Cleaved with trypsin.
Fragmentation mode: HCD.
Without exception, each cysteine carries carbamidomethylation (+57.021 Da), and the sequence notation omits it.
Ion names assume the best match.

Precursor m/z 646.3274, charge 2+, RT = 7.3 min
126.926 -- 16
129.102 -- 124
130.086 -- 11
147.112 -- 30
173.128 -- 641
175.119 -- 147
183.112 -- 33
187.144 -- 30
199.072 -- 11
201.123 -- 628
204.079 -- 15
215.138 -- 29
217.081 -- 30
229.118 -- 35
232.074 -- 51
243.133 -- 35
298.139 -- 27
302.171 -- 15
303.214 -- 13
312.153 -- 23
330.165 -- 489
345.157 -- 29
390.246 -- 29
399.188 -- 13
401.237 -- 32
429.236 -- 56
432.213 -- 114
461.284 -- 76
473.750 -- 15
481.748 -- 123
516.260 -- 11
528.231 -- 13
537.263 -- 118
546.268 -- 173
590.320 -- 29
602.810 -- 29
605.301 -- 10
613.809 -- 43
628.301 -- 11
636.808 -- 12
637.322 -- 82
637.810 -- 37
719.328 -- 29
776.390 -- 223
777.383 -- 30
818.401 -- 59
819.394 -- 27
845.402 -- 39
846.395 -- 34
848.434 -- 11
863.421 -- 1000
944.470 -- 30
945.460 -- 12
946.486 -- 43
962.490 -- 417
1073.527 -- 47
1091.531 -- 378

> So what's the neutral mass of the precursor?
1290.640 Da, i.e. (m/z − 1.00728) × 2.

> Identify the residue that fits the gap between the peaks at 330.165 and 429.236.
The peaks are 99.071 apart, matching valine (V) with residue mass 99.068.

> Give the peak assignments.
y8 863.42
a2 173.13
b2 201.12
b3 330.17
y9 962.49
y10 1091.53
y7 776.39
y10^2+ 546.27
y1 175.12
y9^2+ 481.75
y10-H2O^2+ 537.26
y8^2+ 432.21
precursor-H2O^2+ 637.32
y4 461.28
b4 429.24
y10-H2O 1073.53
precursor-NH3^2+ 637.81
internal EV 229.12
internal LE 243.13
y8-NH3 846.40
b2-H2O 183.11
a4 401.24
y9-H2O 944.47
internal SE 217.08
y11^2+ 602.81
y3 390.25
y5 590.32
internal LE-CO 215.14
b3-H2O 312.15
a3 302.17
y2 303.21
y9-NH3 945.46
internal SE-H2O 199.07

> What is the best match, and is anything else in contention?
1) SLEVSEGEASKR, very strong, 99%

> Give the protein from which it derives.
Tropomyosin isoforms a/b/d/f (lev-11, A0A2B4T0Y9), residues 164 to 175.

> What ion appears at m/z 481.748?
The identity of the m/z 481.748 peak is y9^2+: the last 9 residues (VSEGEASKR), charge 2+.